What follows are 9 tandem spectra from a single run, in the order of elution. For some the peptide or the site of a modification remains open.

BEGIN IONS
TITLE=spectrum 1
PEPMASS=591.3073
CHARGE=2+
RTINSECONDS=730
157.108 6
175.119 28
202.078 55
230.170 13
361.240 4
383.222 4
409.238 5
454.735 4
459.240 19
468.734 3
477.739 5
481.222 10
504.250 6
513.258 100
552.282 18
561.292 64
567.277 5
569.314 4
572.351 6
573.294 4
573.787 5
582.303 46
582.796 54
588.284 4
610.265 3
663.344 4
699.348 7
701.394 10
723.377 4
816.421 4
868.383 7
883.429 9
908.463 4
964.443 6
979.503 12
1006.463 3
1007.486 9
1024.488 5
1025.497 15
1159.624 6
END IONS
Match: (+229.16)-NDEQVVAR + a sodium ion in place of a proton (+21.982 Da) (site open), probability 40%
Fragment assignments: 582.796: precursor-NH3^2; 582.303: precursor-H2O^2; 175.119: y1; 459.240: b2; 230.170: cleaved tag; 157.108: y1-H2O; 572.351: y5; 723.377: y6; 610.265: b3

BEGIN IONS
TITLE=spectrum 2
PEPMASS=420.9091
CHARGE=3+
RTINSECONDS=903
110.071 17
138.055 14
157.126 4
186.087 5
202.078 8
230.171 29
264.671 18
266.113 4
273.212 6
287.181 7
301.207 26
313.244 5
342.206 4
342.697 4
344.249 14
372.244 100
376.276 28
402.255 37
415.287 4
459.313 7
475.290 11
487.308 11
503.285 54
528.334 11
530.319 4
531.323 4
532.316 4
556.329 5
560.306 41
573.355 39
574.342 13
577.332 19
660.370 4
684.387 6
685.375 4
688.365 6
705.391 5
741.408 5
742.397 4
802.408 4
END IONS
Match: (+229.16)-AAMGQNT(-18.01)K(+229.16), probability 90%
Fragment assignments: 372.244: b2; 503.285: b3; 560.306: b4; 573.355: y3; 230.171: cleaved tag; 376.276: y1; 301.207: b1; 344.249: a2; 475.290: a3; 459.313: y2; 287.181: y3^2; 684.387: y4-NH3; 273.212: a1; 688.365: b5; 186.087: int GQ; 741.408: y5-NH3; 556.329: y3-NH3; 342.697: y4-NH3^2; 660.370: a5; 802.408: b6; 342.206: y4-H2O^2

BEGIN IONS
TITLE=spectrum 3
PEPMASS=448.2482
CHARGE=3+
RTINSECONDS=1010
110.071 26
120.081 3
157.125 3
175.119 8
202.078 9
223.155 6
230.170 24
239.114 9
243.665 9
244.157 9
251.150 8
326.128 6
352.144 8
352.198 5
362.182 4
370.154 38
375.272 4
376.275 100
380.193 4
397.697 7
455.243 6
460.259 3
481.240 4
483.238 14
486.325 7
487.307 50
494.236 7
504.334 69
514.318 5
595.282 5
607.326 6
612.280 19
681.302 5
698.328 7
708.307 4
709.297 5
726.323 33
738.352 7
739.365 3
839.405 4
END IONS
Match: MTHIENIQK(+229.16), probability 99%
Fragment assignments: 376.275: y1; 504.334: y2; 370.154: b3; 726.323: b6; 110.071: Imm-H; 230.170: cleaved tag; 612.280: b5; 483.238: b4; 244.157: y2-NH3^2; 239.114: int TH; 352.144: b3-H2O; 251.150: int HI; 486.325: y2-H2O; 494.236: int HIEN; 698.328: a6; 455.243: a4; 223.155: int HI-CO; 352.198: int THI; 709.297: b6-NH3; 380.193: int HIE; 708.307: b6-H2O; 362.182: int HIE-H2O; 481.240: int THIE; 839.405: b7

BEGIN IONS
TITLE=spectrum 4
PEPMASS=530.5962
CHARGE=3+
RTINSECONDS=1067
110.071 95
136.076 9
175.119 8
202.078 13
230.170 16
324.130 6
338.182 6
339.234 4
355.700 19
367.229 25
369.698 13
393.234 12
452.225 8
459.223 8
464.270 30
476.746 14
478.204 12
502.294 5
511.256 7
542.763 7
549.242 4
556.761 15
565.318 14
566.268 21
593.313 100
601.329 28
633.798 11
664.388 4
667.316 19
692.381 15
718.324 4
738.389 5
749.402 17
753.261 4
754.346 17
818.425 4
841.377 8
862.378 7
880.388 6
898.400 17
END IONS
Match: (+229.16)-YAEVGSSTNNYR, probability 99%
Fragment assignments: 593.313: b3; 464.270: b2; 566.268: y4; 667.316: y5; 754.346: y6; 749.402: b5; 898.400: y8; 230.170: cleaved tag; 692.381: b4; 565.318: a3; 393.234: b1; 136.076: Imm-Y; 175.119: y1; 452.225: y3; 841.377: y7; 338.182: y2; 880.388: y8-H2O; 549.242: y4-NH3; 664.388: a4; 818.425: b6-H2O

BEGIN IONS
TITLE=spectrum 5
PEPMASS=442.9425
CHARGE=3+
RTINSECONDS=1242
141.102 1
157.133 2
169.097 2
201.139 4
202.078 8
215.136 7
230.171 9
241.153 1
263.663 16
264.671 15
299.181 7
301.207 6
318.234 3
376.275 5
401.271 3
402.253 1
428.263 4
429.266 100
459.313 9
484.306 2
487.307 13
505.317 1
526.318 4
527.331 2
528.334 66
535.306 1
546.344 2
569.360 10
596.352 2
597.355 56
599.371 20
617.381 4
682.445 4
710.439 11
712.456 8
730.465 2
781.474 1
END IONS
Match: (+229.16)-AQPALAST(-18.01)K(+229.16), probability 80%; else (+229.16)-AQPALAS(-18.01)TK(+229.16), probability 5%
The doubt is over which residue is modified.
Fragment assignments under the best match: 429.266: b2; 528.334: y3-H2O; 597.355: b4; 599.371: y4-H2O; 264.671: y3-H2O^2; 710.439: b5; 569.360: a4; 230.171: cleaved tag; 459.313: y2; 712.456: y5-H2O; 301.207: b1; 376.275: y1; 617.381: y4; 526.318: b3; 682.445: a5; 401.271: a2; 546.344: y3; 169.097: int PA; 730.465: y5; 781.474: b6; 141.102: int PA-CO

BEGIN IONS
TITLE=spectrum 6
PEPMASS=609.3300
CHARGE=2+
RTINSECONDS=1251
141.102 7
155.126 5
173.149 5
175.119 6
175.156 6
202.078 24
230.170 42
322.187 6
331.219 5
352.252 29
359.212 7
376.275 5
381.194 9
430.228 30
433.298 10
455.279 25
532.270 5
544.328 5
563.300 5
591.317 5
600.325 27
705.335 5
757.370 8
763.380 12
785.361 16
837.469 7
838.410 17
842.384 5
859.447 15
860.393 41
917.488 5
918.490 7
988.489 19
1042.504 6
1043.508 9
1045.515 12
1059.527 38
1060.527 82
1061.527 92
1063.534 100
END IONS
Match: (+229.16)-EGFAEGK(+229.16) + a sodium ion in place of a proton (+21.982 Da) (site open), probability 90%
Fragment assignments: 230.170: cleaved tag; 430.228: y6^2; 600.325: precursor-H2O^2; 785.361: b5; 859.447: y6; 433.298: y2; 757.370: a5; 359.212: b1; 376.275: y1; 842.384: b6; 563.300: b3; 331.219: a1

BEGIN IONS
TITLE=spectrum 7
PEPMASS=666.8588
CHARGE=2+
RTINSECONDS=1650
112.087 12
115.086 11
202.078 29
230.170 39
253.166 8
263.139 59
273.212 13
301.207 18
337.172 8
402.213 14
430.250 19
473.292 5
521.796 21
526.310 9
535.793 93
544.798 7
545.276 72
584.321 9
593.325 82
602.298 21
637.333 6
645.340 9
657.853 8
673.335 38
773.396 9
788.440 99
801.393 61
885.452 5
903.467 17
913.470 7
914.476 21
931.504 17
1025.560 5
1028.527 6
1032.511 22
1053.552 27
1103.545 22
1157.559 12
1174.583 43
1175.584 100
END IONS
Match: (+229.16)-AEDGAQLRPF, probability 99%
Fragment assignments: 788.440: y7; 535.793: b8^2; 545.276: b3; 801.393: b6; 263.139: y2; 230.170: cleaved tag; 673.335: b5; 1053.552: b8-NH3; 1032.511: y9; 602.298: b4; 914.476: b7; 430.250: b2; 301.207: b1; 903.467: y8; 402.213: y3-NH3; 273.212: a1; 112.087: Imm-R-NH3; 645.340: a5; 584.321: b9^2; 773.396: a6; 657.853: precursor-H2O^2; 885.452: y8-H2O

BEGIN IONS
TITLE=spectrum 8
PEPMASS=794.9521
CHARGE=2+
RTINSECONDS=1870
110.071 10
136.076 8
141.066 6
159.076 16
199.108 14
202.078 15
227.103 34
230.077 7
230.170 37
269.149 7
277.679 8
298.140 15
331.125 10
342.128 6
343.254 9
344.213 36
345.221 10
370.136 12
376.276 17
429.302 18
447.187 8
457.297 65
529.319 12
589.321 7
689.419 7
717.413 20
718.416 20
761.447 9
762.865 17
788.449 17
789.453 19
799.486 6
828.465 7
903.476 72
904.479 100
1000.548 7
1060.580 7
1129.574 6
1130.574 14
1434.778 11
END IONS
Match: (+229.16)-LADALDEANAK(+229.16), probability 65%
Fragment assignments: 230.170: cleaved tag; 429.302: y2-H2O; 376.276: y1; 529.319: b3; 343.254: b1; 828.465: b6; 1060.580: y8

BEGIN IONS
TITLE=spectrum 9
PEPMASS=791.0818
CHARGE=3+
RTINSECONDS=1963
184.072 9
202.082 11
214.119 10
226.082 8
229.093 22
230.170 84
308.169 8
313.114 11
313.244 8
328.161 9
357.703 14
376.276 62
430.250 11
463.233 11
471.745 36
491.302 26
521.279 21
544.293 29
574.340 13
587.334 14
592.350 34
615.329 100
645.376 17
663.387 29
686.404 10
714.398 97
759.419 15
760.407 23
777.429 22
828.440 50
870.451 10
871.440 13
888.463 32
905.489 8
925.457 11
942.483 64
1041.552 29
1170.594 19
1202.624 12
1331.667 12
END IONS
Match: (+229.16)-AENAVNNVENS(-18.01)LQNATDK(+229.16), probability 85%
Fragment assignments: 615.329: b4; 714.398: b5; 230.170: cleaved tag; 942.483: b7; 376.276: y1; 828.440: b6; 592.350: y3; 888.463: y6-NH3; 544.293: b3; 663.387: y4; 1041.552: b8; 491.302: y2; 760.407: y5-NH3; 777.429: y5; 229.093: int NN; 1170.594: b9; 645.376: y4-H2O; 759.419: y5-H2O; 587.334: a4; 574.340: y3-H2O; 430.250: b2; 313.114: int ENS(-18.01); 925.457: b7-NH3; 686.404: a5; 214.119: int VN; 184.072: int NS(-18.01); 328.161: int VNN; 905.489: y6

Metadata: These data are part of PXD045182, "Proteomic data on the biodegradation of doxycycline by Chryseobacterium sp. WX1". Organism: Chryseobacterium sp. P567. Recorded for this sample: strain: WX1; material: cells; time: 24 h; medium: doxycycline degradation medium. Proteins were cut into peptides with trypsin. Mass spectrometer: Orbitrap Exploris 480. Fragmentation method: HCD.